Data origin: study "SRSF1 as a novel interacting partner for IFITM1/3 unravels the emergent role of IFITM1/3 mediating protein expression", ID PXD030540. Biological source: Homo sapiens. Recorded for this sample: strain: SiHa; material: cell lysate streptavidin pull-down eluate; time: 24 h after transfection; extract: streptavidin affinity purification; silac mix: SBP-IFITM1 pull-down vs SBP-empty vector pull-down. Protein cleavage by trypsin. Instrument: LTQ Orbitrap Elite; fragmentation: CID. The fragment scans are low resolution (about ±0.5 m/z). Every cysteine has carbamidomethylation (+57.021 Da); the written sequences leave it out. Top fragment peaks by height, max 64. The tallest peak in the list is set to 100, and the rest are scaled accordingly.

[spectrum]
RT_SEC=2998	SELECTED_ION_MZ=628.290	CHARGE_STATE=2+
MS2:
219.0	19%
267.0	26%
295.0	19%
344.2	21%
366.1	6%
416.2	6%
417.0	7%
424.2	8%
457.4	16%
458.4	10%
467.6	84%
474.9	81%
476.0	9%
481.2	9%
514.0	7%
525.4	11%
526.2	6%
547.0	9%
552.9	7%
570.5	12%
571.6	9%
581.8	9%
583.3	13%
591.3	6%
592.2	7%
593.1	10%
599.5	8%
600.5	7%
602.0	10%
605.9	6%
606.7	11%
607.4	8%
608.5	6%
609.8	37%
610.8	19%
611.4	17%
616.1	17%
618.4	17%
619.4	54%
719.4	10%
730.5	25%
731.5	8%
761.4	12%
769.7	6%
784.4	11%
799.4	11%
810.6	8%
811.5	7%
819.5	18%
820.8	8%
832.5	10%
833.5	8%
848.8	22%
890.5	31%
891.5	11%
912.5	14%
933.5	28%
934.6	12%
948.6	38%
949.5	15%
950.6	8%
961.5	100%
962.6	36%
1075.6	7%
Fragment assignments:
344.2 → y2 +YR(+6)
457.4 → y3 +L
570.5 → y4 +L
730.5 → y5 +C
890.5 → y6 +C
961.5 → y7 +A
481.2 → y7²⁺
547.0 → y8²⁺ +M
295.0 → b2 +YM
366.1 → b3 +A
526.2 → b4 +C
799.4 → b6 +CL
912.5 → b7 +L
619.4 → prec-H2O²⁺
731.5 → y5 isotope
891.5 → y6 isotope
962.6 → y7 isotope
ID: YMACCLLYR(+6)
P(correct): 99%
Mods: a heavy SILAC label on R9; Elemental formula: C48[13C]6H84N14O14S3; Calculated mass: 1254.5655 Da; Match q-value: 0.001; Measured neutral mass: 1254.565 Da; Order not shown by the fragments: Y8-R9